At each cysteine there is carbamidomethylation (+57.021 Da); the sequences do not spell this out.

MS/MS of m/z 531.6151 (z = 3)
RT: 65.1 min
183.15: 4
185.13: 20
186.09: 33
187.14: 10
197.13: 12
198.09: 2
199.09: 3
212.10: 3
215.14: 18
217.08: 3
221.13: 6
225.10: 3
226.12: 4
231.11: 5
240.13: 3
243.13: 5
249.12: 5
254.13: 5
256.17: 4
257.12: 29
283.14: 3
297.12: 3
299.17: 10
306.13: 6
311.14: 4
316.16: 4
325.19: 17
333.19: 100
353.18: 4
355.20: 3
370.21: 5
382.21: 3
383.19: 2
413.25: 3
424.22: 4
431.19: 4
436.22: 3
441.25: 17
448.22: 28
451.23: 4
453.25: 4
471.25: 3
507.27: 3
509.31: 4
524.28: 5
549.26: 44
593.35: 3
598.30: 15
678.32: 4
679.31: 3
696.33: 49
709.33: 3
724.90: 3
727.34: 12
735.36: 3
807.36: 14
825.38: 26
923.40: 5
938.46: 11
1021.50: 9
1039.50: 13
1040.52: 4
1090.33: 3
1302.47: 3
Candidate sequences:
#1 AIANAITLEFTDGTR [almost certain, 99%]
Molecular formula: C69H113N19O24
Calculated mass: 1591.8206 Da
Matched intensity: 78%
Cleavages seen: 11 of 14
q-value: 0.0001
Neutral mass: 1591.823 Da
Order taken from the database: A1-I2, G13-R15
Ions assigned:
| m/z | ion |
|---|---|
| 185.13 | b2 |
| 186.09 | int AN |
| 187.14 | int IT-CO |
| 197.13 | int IT-H2O |
| 215.14 | int IT |
| 217.08 | int TD |
| 221.13 | int FT-CO |
| 231.11 | int FT-H2O |
| 243.13 | int LE |
| 249.12 | int FT |
| 256.17 | b3 |
| 257.12 | int ANA |
| 299.17 | int IAN |
| 316.16 | y3-NH3 |
| 333.19 | y3 |
| 353.18 | b4-NH3 |
| 370.21 | b4 |
| 413.25 | a5 |
| 424.22 | b5-NH3 |
| 431.19 | y4-NH3 |
| 441.25 | b5 |
| 448.22 | y4 |
| 549.26 | y5 |
| 678.32 | y6-H2O |
| 679.31 | y6-NH3 |
| 696.33 | y6 |
| 807.36 | y7-H2O |
| 825.38 | y7 |
| 938.46 | y8 |
| 1021.50 | y9-H2O |
| 1039.50 | y9 |

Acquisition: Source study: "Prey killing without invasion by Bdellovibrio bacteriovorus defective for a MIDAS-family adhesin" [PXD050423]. Experimental condition: organism: Escherichia coli prey with Bdellovibrio bacteriovorus predator; strain: B. bacteriovorus HD100 Δbd0875 on E. coli S17-1; material: empty bdelloplasts enriched by Percoll gradient; genotype: predator deletion of bd0875 (MIDAS adhesin). Enzyme used for proteolysis: trypsin. Measured on Q Exactive (HCD).